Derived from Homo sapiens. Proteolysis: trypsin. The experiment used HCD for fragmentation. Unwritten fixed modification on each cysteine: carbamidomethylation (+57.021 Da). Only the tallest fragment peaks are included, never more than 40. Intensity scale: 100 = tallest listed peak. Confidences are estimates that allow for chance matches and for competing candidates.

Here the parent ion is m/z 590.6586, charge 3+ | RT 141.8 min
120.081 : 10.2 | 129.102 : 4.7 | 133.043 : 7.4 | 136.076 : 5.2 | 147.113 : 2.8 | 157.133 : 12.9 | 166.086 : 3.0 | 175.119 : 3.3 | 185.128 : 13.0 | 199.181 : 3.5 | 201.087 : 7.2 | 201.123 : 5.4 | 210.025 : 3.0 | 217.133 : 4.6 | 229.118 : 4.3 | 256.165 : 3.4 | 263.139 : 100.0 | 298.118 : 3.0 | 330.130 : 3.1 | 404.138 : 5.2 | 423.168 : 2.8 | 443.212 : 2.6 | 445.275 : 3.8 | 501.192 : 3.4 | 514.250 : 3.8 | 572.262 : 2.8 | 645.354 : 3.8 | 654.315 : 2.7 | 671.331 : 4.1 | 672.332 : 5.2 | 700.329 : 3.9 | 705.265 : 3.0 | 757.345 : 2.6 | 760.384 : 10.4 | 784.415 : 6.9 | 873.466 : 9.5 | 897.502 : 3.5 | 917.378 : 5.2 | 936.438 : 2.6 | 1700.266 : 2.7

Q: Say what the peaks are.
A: y1-H2O (129.102) | y1 (147.113) | a2 (201.123) | b2 (229.118) | y4 (445.275) | y6 (645.354) | b6-NH3 (654.315) | b6 (671.331) | y7 (760.384) | b7 (784.415) | y8 (873.466) | b8 (897.502)

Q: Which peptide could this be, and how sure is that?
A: DLKAENLLLDAEANIK - 99%

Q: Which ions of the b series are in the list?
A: b2, b6, b7 and b8.

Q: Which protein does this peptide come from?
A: MAP/microtubule affinity-regulating kinase 4 (MARK4, Q96L34), residues 181 to 196.

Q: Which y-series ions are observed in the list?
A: y1, y4, y6, y7 and y8.